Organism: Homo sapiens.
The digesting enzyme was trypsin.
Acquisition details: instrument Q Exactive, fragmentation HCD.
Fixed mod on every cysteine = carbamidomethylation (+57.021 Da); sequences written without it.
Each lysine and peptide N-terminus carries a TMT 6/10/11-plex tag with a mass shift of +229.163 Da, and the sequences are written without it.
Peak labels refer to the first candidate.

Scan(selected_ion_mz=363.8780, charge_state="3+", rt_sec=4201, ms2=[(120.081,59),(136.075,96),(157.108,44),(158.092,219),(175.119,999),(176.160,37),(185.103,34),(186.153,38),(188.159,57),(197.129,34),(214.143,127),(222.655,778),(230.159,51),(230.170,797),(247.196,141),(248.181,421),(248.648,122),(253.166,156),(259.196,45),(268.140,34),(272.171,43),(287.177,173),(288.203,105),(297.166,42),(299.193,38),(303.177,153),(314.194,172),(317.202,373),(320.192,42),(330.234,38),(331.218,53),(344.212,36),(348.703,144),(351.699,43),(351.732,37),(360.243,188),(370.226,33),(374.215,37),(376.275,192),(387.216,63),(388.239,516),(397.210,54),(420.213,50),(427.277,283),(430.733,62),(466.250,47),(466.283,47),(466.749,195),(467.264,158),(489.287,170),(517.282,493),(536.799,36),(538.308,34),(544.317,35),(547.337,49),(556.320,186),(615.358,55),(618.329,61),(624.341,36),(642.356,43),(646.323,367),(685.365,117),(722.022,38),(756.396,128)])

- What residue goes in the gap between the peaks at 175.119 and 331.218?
  Difference 156.099, in line with arginine (R) (residue mass 156.101).

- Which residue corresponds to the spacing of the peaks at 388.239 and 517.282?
  The step is 129.043; glutamate (E) has residue mass 129.043 and matches it.

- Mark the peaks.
  157.11: y1-H2O; 158.09: y1-NH3; 175.12: y1; 214.14: y3-NH3++; 222.66: y3++; 230.17: tag ion; 287.18: y4++; 314.19: y2-NH3; 317.20: b1; 331.22: y2; 351.70: y5++; 360.24: a2; 370.23: b2-H2O; 387.22: y6++; 388.24: b2; 427.28: y3-NH3; 489.29: a3; 517.28: b3; 556.32: y4-NH3; 618.33: a4; 646.32: b4; 685.37: y5-NH3; 756.40: y6-NH3

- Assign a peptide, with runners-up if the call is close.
  SAEELRR, firm